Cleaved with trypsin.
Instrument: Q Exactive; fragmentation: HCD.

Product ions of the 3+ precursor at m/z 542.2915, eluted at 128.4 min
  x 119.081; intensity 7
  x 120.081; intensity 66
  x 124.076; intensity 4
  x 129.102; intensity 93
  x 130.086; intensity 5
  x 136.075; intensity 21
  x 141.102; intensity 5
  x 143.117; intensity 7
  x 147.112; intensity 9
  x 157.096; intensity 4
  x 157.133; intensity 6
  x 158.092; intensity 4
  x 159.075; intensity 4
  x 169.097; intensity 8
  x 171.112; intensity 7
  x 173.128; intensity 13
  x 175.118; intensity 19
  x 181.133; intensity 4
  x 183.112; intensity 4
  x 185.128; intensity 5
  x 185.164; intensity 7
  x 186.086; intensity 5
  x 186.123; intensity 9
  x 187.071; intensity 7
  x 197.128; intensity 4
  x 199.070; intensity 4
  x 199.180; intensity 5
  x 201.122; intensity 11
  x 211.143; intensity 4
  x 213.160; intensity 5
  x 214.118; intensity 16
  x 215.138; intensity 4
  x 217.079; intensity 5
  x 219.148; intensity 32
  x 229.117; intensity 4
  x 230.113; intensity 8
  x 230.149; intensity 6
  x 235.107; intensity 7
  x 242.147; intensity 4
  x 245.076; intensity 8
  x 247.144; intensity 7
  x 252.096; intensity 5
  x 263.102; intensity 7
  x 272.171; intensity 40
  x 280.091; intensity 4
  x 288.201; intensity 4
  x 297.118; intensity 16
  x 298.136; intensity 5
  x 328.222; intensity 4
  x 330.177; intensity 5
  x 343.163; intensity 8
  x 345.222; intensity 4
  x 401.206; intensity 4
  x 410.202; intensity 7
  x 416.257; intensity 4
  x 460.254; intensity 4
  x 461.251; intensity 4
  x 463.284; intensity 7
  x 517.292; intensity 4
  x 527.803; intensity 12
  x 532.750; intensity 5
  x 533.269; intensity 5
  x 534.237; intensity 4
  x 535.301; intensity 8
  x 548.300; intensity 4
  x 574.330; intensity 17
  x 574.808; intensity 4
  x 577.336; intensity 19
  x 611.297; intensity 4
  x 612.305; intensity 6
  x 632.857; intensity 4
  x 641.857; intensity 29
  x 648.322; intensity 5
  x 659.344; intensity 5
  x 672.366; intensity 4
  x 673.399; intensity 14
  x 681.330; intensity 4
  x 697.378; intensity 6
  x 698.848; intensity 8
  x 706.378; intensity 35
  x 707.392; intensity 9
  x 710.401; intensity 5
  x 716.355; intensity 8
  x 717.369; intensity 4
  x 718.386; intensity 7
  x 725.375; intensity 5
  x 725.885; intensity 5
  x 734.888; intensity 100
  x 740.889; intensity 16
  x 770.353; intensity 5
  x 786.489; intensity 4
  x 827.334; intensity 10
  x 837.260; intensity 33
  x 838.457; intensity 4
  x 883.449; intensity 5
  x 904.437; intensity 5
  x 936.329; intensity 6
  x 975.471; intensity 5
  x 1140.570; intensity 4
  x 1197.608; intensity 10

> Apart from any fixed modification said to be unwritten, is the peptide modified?
Yes. On the peptide: carbamidomethylation on the N-terminus.

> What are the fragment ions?
175.118 → y1 +R
272.171 → y2 +P
463.284 → y8 2+
527.803 → y9 2+ +E
577.336 → y10 2+ +V
641.857 → y11 2+ +E
706.378 → y12 2+ +E
734.888 → y13 2+ +G
157.096 → b1 +[Carbamidomethyl]-V
214.118 → b2 +G
343.163 → b3 +E
725.885 → b13 2+
158.092 → y1-NH3
632.857 → y11-H2O 2+
697.378 → y12-H2O 2+
717.369 → b13-NH3 2+
129.102 → a1
186.123 → a2

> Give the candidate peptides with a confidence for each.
{"[Carbamidomethyl]-VGEEVEVVGIREPR": "85%"}